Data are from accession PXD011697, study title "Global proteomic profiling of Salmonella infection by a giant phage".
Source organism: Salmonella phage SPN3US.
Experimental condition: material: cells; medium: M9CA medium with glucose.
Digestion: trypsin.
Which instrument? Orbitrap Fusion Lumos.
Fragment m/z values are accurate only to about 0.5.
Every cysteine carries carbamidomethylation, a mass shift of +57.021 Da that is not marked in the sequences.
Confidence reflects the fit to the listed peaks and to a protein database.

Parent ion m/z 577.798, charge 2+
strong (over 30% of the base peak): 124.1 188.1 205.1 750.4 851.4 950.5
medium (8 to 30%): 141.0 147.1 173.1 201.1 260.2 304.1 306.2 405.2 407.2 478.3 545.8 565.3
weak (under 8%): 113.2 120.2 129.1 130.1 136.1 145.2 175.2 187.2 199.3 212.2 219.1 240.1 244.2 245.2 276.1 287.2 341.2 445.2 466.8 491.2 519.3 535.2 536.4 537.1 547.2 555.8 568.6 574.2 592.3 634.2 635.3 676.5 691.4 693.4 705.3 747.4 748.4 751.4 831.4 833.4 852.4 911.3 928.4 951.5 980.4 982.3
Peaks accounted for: {"y1+ +K": 147.1, "y2+ +I": 260.2, "y3+ +F": 407.2, "y4+ +A": 478.3, "y5+ +S": 565.3, "y6+ +Q": 693.4, "y7+ +G": 750.4, "y8+ +T": 851.4, "y9+ +V": 950.5, "b2+ +GM(ox)": 205.1, "b3+ +V": 304.1, "b4+ +T": 405.2, "b8+": 748.4, "y1-H2O+": 129.1, "y8-H2O+": 833.4, "a3+": 276.1, "y7+ iso1": 751.4, "y8+ iso1": 852.4, "y9+ iso1": 951.5}
Rank 1: GM(ox)VTGQSAFIK
Posterior probability: 0.99
Lower-ranked matches: none close
Modifications: oxidation on M2 | Chemical formula: C50H83N13O16S | Monoisotopic mass: 1153.5801 Da | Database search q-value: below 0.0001 | Protein match: Putative tail sheath protein (SPN3US_0256, G5DEZ9) | Organism: Salmonella phage